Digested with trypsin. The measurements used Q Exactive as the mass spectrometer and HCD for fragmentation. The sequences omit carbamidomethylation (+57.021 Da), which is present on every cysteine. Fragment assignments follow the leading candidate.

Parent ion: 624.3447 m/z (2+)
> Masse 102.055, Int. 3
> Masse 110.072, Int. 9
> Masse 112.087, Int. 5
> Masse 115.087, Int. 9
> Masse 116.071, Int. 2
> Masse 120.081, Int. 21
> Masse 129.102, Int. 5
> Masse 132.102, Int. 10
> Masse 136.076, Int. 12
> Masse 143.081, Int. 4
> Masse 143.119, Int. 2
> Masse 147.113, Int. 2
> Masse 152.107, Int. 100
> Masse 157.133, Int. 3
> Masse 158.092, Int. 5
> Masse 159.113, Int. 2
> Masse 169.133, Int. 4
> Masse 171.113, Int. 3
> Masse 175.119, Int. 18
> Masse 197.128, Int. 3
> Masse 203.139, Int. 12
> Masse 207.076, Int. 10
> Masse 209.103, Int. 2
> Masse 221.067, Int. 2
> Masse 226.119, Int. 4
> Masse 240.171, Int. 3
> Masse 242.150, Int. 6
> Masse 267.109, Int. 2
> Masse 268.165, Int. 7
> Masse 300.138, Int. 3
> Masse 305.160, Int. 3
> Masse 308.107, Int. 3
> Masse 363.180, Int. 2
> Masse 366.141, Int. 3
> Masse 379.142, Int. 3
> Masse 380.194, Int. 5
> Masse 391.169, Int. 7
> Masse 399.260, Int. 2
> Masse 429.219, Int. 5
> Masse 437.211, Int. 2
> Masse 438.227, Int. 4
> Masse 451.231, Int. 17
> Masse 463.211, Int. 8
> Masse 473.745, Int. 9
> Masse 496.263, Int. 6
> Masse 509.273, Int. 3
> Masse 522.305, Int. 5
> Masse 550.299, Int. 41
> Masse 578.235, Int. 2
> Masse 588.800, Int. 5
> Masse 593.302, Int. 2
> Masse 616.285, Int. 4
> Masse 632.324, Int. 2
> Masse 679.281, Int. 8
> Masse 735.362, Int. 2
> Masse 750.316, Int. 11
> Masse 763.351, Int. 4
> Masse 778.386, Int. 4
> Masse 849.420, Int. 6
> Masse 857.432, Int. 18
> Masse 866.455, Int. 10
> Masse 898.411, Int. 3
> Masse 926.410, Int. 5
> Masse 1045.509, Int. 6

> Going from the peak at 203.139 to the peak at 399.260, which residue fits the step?
That is a gap of 196.121, so it matches lysine (K) with crotonylation (residue mass 196.121).

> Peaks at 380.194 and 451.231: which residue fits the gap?
The match is alanine (A): gap 71.037, residue mass 71.037.

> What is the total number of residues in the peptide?
11 amino acid residues.

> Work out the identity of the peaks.
  102.06 immonium E
  110.07 immonium H
  132.10 y1
  203.14 y2
  268.17 int AVP
  300.14 int PMA
  380.19 b3
  399.26 y3
  451.23 b4
  496.26 int PMAK(+68.03)
  522.31 a5
  550.30 b5
  778.39 b7

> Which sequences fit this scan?
LEHAVPMAK(+68.03)AL [0.90]